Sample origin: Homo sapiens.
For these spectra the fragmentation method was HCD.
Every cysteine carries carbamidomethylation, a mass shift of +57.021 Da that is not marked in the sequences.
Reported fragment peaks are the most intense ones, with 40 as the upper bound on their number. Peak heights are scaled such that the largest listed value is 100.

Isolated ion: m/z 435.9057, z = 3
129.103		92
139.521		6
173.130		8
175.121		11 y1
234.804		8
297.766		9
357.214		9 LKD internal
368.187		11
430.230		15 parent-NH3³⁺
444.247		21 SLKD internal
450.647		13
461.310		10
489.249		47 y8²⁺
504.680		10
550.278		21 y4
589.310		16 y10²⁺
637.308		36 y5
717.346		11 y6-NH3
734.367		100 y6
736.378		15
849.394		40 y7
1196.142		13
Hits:
#1 KSLKDPSNNFR: secure, 99%
PTMs: none
Precursor mass error: +8.8 ppm
Protein match: CASP8 and FADD-like apoptosis regulator (CFLAR, O15519)
Organism: Homo sapiens
Observed mass: 1304.695 Da
Order not shown by the fragments: S2-L3, N8-F10